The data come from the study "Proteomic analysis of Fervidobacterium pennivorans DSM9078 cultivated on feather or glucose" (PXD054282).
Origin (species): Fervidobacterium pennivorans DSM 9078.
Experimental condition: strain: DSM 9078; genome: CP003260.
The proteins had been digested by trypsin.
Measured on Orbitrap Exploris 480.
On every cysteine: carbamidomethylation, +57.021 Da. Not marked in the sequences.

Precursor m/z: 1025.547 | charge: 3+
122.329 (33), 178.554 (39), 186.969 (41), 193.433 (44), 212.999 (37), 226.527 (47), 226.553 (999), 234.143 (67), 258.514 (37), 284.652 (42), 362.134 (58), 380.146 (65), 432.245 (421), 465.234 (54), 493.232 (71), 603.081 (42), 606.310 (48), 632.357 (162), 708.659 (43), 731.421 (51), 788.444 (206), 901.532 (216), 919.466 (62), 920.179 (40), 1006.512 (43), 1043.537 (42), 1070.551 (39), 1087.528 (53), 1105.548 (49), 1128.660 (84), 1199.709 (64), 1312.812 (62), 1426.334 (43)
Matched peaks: y2 at 234.14, b3-H2O at 362.13, b3 at 380.15, y4 at 432.25, a4 at 465.23, b4 at 493.23, b5 at 606.31, y6 at 632.36, y7 at 731.42, y8 at 788.44, y9 at 901.53, b8 at 919.47, b10-H2O at 1087.53, b10 at 1105.55, y11 at 1128.66, y12 at 1199.71
Call: YSELIQNASVVNSVEELANILGVSLPTSK, probability 0.90
Calculated monoisotopic mass: 3073.6183 Da
Backbone bonds with an ion: 13 of 28
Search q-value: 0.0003
From protein: Polymerase/histidinol phosphatase N-terminal domain-containing protein (Ferpe_0423, H9UAM0)
Location: 541-569
Taxon: Fervidobacterium pennivorans
Order not fixed by the main ion series: Y1-E3, Q6-A8, S9-V10, V11-L17, N19-I20, S24-L25, P26-T27, S28-K29